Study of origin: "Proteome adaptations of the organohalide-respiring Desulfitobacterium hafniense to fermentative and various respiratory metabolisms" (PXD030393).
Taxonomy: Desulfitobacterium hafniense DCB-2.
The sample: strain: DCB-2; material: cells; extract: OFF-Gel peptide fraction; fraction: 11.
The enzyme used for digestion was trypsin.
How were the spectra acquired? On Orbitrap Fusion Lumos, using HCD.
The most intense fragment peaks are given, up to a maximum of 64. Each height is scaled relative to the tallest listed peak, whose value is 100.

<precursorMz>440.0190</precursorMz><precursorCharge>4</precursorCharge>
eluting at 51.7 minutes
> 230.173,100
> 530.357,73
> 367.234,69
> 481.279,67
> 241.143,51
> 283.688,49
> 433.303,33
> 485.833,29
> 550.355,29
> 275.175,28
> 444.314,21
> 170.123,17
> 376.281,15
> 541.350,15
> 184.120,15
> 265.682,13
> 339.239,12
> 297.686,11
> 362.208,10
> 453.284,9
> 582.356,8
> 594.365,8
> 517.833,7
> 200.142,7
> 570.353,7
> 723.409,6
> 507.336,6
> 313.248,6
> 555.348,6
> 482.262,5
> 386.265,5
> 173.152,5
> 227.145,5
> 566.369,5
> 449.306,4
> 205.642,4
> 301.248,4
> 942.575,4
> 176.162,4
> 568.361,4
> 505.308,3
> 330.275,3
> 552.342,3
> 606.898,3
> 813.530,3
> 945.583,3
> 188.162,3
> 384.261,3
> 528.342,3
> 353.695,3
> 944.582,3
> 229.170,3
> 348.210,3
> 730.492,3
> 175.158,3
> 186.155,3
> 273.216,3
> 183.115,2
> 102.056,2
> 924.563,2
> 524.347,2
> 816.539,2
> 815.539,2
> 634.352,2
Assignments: 102.056: imm E, 184.120: b1²⁺, 230.173: cleaved tag, 241.143: b2²⁺, 265.682: y3²⁺, 297.686: b3²⁺, 339.239: a1, 353.695: b4-NH3²⁺, 362.208: b4²⁺, 367.234: b1, 376.281: y1, 433.303: y2, 444.314: y4²⁺, 453.284: a2, 481.279: b2, 485.833: y5-CH4SO²⁺, 505.308: internal-M(+15.99)K(+229.16), 517.833: y5²⁺, 530.357: y3, 550.355: y6-CH4SO²⁺, 566.369: a3, 582.356: y6²⁺, 594.365: b3, 634.352: internal-EM(+15.99)K(+229.16), 723.409: b4
Match: (+229.16)-HNIEM(+15.99)K(+229.16)PGK(+229.16)
Conf.: 0.99
Monoisotopic mass: 1756.0274 Da
Error: +11.1 ppm
Matched intensity: 72%
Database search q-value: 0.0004
From protein: Large ribosomal subunit protein uL2 (rplB, B8G1W9)
Species: Desulfitobacterium hafniense
Cleavage: one end was not made by the enzyme
Order taken from the database: none